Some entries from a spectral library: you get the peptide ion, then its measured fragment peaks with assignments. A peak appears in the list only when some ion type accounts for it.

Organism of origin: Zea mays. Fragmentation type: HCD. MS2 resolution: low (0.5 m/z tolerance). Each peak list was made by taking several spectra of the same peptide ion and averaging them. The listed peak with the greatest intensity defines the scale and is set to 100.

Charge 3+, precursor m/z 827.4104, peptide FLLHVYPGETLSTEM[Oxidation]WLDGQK
147.16 22 y1
159.11 19 immonium W
233.20 11 a2
261.24 12 b2
332.28 50 y3
429.34 10 y4-18
430.32 11 y4-17
447.32 67 y4
448.30 16 y4 isotope
483.44 11 a4
511.39 30 b4
512.41 12 b4 isotope
529.08 10 b9(2+)
560.45 31 y5
570.56 25 b10-18(2+)
579.49 17 b10(2+)
582.50 17 a5
610.52 64 b5
611.51 20 b5 isotope
746.49 48 y6
747.50 22 y6 isotope
773.53 100 b6
774.54 40 b6 isotope
893.53 33 y7
894.55 17 y7 isotope
927.56 17 b8
1022.58 22 y8
1023.52 14 y8 isotope
1056.62 37 b9
1057.64 18 b9 isotope
1123.59 22 y9
1124.66 15 y9 isotope
1139.67 49 b10-18
1140.68 28 b10-18 isotope
1157.67 48 b10
1158.71 28 b10 isotope
1210.64 37 y10
1211.61 22 y10 isotope
1270.74 15 b11
Assignment confidence: 0.98

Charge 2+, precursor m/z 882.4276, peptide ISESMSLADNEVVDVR
274.23 100 y2
372.32 8 y3-17
389.23 20 y3
587.41 18 y5
716.40 9 y6
830.54 32 y7
945.54 46 y8
946.58 19 y8 isotope
1016.60 91 y9
1017.57 37 y9 isotope
1129.61 38 y10
1216.69 66 y11
1217.67 39 y11 isotope
1347.75 17 y12
1434.83 16 y13
1435.78 10 y13 isotope
Assignment confidence: 0.99